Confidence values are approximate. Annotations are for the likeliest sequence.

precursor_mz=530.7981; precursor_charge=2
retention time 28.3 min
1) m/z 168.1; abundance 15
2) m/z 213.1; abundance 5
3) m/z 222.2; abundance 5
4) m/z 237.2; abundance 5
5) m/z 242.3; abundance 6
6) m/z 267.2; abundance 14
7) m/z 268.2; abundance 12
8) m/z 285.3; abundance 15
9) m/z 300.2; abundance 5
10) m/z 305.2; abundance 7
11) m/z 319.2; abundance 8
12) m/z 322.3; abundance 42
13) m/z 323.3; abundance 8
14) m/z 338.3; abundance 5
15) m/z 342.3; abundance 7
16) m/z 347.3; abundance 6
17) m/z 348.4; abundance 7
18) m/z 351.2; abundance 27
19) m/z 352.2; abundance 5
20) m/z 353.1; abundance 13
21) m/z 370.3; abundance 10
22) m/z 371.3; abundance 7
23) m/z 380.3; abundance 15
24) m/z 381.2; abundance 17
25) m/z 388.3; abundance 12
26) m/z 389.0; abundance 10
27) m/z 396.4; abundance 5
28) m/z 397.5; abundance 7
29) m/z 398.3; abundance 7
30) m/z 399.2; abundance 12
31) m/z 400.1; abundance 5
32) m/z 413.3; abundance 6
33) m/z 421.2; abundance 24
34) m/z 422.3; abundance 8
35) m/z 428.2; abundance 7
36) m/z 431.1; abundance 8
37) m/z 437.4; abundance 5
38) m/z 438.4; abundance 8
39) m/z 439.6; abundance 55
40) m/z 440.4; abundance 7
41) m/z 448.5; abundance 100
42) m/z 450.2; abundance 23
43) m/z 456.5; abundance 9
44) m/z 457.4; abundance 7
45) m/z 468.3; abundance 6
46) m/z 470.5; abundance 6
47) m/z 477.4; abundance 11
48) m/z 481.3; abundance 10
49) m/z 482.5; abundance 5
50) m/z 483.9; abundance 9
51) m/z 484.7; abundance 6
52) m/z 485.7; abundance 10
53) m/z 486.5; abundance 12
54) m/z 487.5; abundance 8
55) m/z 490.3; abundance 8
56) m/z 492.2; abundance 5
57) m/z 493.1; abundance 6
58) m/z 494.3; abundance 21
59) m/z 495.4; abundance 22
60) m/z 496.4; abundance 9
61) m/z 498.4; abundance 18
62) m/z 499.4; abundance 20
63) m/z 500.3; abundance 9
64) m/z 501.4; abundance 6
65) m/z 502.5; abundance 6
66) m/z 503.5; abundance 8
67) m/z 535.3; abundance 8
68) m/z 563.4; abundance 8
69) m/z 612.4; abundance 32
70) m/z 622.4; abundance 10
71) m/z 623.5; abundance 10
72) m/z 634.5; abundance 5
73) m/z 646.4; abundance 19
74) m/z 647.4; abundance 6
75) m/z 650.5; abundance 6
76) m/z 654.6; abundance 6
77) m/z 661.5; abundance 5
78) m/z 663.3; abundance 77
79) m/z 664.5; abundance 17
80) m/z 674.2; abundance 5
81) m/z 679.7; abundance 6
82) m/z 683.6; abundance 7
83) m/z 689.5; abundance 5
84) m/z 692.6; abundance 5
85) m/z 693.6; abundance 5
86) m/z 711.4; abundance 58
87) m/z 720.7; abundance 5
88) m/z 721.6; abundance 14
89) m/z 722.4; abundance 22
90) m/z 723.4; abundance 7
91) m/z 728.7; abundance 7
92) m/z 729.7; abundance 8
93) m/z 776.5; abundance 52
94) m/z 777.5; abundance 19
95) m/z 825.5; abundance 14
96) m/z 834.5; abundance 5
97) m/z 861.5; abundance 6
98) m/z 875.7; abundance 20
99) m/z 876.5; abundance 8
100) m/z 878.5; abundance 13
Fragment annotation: 322.3 is y2 +RF, 421.2 is y3 +V, 535.3 is y4 +N, 663.3 is y5 +Q, 776.5 is y6 +L, 389.0 is y6(2+), 875.7 is y7 +V, 438.4 is y7(2+), 285.3 is b3 +QGV, 398.3 is b4 +L, 448.5 is b8(2+), 646.4 is y5-NH3, 168.1 is b2-H2O, 267.2 is b3-H2O, 380.3 is b4-H2O, 622.4 is b6-H2O, 623.5 is b6-NH3, 722.4 is b7-NH3, 878.5 is b8-NH3, 422.3 is y3+i, 647.4 is y5-NH3+i, 664.5 is y5+i, 723.4 is b7-NH3+i, 777.5 is y6+i, 876.5 is y7+i
First choice: QGVLQNVRF
Conf.: 0.99
Chemical formula: C47H77N15O13 | Monoisotopic mass: 1059.5825 Da | Precursor mass error: -0.8 ppm | Matched intensity: 42% | Bonds covered: 7 of 8 | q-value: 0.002 | Protein match: Thrombospondin-1 (THBS1, P07996) | Position in protein: 209-217 | Organism: Homo sapiens | Stretches of unproven order: Q1-G2

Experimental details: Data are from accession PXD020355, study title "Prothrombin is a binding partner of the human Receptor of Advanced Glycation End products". This one is from Homo sapiens. The sample: material: plasma; extract: pull-down eluate, SDS-PAGE gel band, trypsin and chymotrypsin in-gel digest; fraction: gel spot 35. The protein sample was treated with chymotrypsin for digestion. Fragment spectra were generated by CID and measured on LTQ Orbitrap. MS2 resolution: low (0.5 m/z tolerance).